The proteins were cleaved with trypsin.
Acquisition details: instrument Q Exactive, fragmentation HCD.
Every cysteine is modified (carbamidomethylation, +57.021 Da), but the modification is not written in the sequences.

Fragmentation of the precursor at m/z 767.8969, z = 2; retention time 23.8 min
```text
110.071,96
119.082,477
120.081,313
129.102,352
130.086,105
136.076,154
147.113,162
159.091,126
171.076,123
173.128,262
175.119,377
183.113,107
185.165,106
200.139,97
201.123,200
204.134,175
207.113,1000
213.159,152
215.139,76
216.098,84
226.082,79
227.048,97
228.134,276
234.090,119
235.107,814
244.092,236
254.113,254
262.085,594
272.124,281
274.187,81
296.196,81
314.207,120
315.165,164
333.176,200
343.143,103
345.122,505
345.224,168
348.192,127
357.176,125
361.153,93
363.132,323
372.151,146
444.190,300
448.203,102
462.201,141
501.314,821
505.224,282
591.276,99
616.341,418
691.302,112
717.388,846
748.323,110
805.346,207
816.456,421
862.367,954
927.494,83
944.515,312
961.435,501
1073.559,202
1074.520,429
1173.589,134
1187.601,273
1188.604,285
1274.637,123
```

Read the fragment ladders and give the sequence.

Precursor neutral mass is 1533.779 Da (m/z 767.8969, charge state 2+).

y series, read from the C-terminus, beginning at water plus a proton (19.018):
y1 175.119: +156.101 = R
y2 274.187: +99.068 = V
y3 345.224: +71.037 = A
y(n) 501.314: +156.090 = a gap that may be R, or G + V (this step gives no order)
y(n) 616.341: +115.027 = tentatively D
y(n) 717.388: +101.047 = T
y(n) 816.456: +99.068 = V
y(n) 944.515: +128.059 = Q
y(n) 1073.559: +129.044 = E
y(n) 1187.601: +114.042 = N
Gap between the last y ion and the whole peptide (MH+): 347.19 = residues not identified by this step

The b-ion series, read from the N-terminus, with a start of 1.007 (one proton):
b2 235.107: +234.100 = a gap that may be A + Y, or F + S, or H + P (this step gives no order)
b3 348.192: +113.085 = L/I
b5 591.276: +243.084 = a gap that may be D + Q, or E + N, or G + W (this step gives no order)

From these steps alone: [gap 234.100]LNEQVT[gap 115.027][gap 156.090]AVR. L stands for leucine or isoleucine, which have the same mass.

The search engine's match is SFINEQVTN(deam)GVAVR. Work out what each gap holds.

The gap of 234.100 is SF, calculated 234.100.
The gap of 115.027 is N(deam), calculated 115.027.
The gap of 156.090 is GV, calculated 156.090.
Total: 1533.779 Da calculated, 1533.779 Da from the precursor.

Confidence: confident, 99%
Peak labels: 120.081 -> F immonium, 175.119 -> y_1, 207.113 -> a_2, 228.134 -> int GVA, 235.107 -> b_2, 272.124 -> int N(deam)GV, 274.187 -> y_2, 345.224 -> y_3, 348.192 -> b_3, 357.176 -> int INE, 372.151 -> int NEQ, 501.314 -> y_5, 591.276 -> b_5, 616.341 -> y_6, 717.388 -> y_7, 816.456 -> y_8, 927.494 -> y_9-NH3, 944.515 -> y_9, 1073.559 -> y_10, 1187.601 -> y_11, 1188.604 -> y_11 iso1